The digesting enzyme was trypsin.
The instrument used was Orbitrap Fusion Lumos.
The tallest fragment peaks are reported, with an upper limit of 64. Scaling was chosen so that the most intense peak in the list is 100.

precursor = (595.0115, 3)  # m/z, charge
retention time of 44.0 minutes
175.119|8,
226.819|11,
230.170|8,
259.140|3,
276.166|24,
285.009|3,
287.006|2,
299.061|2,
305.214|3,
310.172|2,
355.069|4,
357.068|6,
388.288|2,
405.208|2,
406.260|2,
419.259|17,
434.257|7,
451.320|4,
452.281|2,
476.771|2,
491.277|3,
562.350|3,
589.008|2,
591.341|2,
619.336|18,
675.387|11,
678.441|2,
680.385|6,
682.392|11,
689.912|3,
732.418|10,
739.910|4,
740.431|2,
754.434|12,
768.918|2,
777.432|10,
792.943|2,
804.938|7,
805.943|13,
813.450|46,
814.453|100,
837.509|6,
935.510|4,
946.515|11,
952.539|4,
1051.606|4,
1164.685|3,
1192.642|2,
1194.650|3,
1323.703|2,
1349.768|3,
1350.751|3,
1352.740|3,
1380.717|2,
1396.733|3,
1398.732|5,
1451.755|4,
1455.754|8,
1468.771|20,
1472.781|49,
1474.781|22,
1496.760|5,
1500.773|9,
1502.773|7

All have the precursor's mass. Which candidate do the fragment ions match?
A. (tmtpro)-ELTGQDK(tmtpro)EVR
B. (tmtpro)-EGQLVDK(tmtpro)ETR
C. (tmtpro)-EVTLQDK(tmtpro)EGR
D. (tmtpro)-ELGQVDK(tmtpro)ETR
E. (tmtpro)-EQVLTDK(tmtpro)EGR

B. Matching b and y ions: 4 for A, 18 for B, 4 for C, 15 for D and 4 for E.

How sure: 0.99
What each peak is: 175.119 y1, 259.140 y2-NH3, 276.166 y2, 305.214 cleaved tag, 405.208 y3, 406.260 a1, 419.259 y4++, 434.257 b1, 476.771 y5++, 491.277 b2, 562.350 int. K(tmtpro)E, 589.008 precursor-H2O+++, 591.341 a3, 619.336 b3, 675.387 y9++, 689.912 b7++, 732.418 b4, 754.434 b8++, 814.453 b5-NH3, 837.509 y4, 935.510 y5-NH3, 946.515 b6, 952.539 y5, 1051.606 y6, 1164.685 y7, 1349.768 y9